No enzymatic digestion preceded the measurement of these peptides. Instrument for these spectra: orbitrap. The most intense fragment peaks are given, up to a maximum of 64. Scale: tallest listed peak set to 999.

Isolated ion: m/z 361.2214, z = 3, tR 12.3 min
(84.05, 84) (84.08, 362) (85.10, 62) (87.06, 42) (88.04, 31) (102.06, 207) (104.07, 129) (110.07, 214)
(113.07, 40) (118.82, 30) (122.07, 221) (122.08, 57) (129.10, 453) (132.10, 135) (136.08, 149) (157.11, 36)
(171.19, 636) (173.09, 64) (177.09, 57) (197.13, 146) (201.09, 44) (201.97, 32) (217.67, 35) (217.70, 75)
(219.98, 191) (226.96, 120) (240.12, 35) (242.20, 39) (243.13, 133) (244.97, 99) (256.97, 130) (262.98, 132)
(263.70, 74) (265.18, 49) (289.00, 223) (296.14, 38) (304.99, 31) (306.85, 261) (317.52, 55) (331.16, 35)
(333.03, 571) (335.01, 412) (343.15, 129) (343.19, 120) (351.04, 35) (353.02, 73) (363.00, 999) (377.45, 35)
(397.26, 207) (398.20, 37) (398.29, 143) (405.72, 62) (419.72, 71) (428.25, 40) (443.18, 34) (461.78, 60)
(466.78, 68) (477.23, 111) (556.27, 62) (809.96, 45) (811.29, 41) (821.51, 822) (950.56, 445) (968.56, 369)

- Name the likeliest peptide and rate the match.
  RLKKSAHEI, 98%

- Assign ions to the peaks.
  {"84.05": "imm(E-H2O)", "84.08": "imm(K-NH3)", "102.06": "imm(E)", "110.07": "imm(H)", "132.10": "y1", "242.20": "a2", "243.13": "y2-H2O", "263.70": "b4 2+", "296.14": "internal-SAH", "398.20": "y3", "398.29": "b3", "466.78": "b8-H2O 2+", "556.27": "y5", "821.51": "b7", "950.56": "b8"}

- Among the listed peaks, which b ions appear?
  b3, b4, b7 and b8.

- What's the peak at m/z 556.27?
  m/z 556.27, ion y5, the last 5 residues (SAHEI), charge 1+.

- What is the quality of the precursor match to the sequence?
  We calculate m/z 361.2207, so the error is +1.8 ppm.

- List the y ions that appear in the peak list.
  y1, y3 and y5.